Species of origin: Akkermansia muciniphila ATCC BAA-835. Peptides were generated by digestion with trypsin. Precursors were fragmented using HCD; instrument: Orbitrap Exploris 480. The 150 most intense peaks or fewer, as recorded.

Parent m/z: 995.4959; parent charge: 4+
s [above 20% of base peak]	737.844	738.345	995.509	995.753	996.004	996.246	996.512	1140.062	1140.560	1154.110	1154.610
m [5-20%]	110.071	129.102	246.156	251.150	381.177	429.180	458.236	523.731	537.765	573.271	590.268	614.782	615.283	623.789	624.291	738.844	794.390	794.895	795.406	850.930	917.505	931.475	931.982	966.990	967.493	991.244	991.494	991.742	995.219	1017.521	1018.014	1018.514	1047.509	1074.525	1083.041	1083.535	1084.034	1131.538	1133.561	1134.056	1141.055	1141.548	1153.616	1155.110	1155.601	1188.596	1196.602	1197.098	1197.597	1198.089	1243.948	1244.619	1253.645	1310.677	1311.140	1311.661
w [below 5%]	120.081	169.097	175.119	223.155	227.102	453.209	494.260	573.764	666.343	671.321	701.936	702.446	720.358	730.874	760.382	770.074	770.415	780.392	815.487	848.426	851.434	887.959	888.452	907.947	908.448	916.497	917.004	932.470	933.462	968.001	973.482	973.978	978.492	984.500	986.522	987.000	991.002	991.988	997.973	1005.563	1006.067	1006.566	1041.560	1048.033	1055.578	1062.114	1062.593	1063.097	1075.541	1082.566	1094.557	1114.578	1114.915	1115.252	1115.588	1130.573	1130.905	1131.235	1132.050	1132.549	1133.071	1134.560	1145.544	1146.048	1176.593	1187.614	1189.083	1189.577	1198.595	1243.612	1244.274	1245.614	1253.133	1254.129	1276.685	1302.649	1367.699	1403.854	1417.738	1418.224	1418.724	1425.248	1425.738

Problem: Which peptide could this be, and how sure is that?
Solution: HISDHPETEVTIDLLNMTASWKEGSFPIRMPAEAR - almost certain, 99%

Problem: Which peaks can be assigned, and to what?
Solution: 175.119 (y1); 246.156 (y2); 666.343 (y12^2); 730.874 (y13^2); 887.959 (y15^2); 931.475 (y16^2); 966.990 (y17^2); 1017.521 (y18^2); 1083.041 (y19^2); 1140.062 (y20^2); 760.382 (y20^3); 1196.602 (y21^2); 1253.133 (y22^2); 1310.677 (y23^2); 1417.738 (y25^2); 978.492 (y26^3); 1130.573 (y30^3); 1243.612 (y33^3); 251.150 (b2); 453.209 (b4); 590.268 (b5); 523.731 (b9^2); 1145.544 (b10); 573.271 (b10^2); 623.789 (b11^2); 737.844 (b13^2); 794.390 (b14^2); 850.930 (b15^2); 907.947 (b16^2); 973.482 (b17^2); 1074.525 (y19-NH3^2); 1131.538 (y20-NH3^2); 1187.614 (y21-H2O^2); 614.782 (b11-H2O^2); 671.321 (b12-H2O^2); 223.155 (a2); 991.002 (precursor-H2O^4); 991.244 (precursor-NH3^4); 169.097 (internal-PA); 227.102 (internal-PE); 429.180 (internal-MPAE); 110.071 (imm(H)); 120.081 (imm(F)); 615.283 (b11-H2O^2 13C); 624.291 (b11^2 13C); 738.345 (b13^2 13C); 738.844 (b13^2 13C2); 794.895 (b14^2 13C); 851.434 (b15^2 13C); 908.448 (b16^2 13C); 931.982 (y16^2 13C); 967.493 (y17^2 13C); 968.001 (y17^2 13C2); 973.978 (b17^2 13C); 991.494 (precursor-NH3^4 13C); 991.742 (precursor-NH3^4 13C2); 991.988 (precursor-NH3^4 13C3); 1018.014 (y18^2 13C); 1018.514 (y18^2 13C2); 1083.535 (y19^2 13C); 1084.034 (y19^2 13C2); 1130.905 (y30^3 13C); 1131.235 (y30^3 13C2); 1140.560 (y20^2 13C); 1141.055 (y20^2 13C2); 1141.548 (y20^2 13C3); 1197.098 (y21^2 13C); 1197.597 (y21^2 13C2); 1198.089 (y21^2 13C3); 1243.948 (y33^3 13C); 1244.274 (y33^3 13C2); 1244.619 (y33^3 13C3)

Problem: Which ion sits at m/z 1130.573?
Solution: The ion y30^3 accounts for m/z 1130.573: the last 30 residues (PETEVTIDLLNMTASWKEGSFPIRMPAEAR), charge 3+.

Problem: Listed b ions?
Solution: b2, b4, b5, b9, b10, b11, b13, b14, b15, b16 and b17.